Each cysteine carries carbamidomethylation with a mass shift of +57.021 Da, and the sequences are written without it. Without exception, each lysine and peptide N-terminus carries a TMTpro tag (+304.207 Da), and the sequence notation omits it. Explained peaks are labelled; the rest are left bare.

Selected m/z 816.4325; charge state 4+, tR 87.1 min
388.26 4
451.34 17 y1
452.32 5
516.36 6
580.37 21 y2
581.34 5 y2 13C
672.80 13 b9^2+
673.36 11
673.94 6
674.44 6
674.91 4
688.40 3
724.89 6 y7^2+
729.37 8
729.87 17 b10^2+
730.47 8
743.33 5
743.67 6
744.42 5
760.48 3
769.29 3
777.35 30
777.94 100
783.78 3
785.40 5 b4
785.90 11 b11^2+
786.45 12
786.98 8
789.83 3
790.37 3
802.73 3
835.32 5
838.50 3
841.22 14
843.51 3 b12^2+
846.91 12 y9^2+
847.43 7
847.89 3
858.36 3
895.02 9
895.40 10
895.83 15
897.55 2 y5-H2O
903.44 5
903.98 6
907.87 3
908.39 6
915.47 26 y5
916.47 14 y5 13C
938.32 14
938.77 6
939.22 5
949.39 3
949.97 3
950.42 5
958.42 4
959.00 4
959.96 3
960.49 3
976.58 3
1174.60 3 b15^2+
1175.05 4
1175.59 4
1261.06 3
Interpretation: M[+15.9949]YGISLCQAILDETKGDYEK
Certainty: 99%
Mods: oxidation on M1
Precursor error: -2.3 ppm
Cleavages seen: 9 of 19
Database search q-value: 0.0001
From protein: Annexin A1 (ANXA1, P04083)
Location: 318-337
Taxon: Homo sapiens
Observed mass: 3261.701 Da
Order taken from the database: M1-I4, S5-A9, T14-K15, G16-Y18

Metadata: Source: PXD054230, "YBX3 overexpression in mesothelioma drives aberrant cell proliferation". Origin (species): Homo sapiens. Conditions of this sample: material: cultured cells; mixed conditions: mesothelioma patient-derived cell lines 7T, 8T, 13T and healthy primary control cells. The peptides come from proteins digested with trypsin. Acquisition: CID on Orbitrap Fusion Lumos. Fragments were measured at unit resolution, so match them within 0.5 m/z.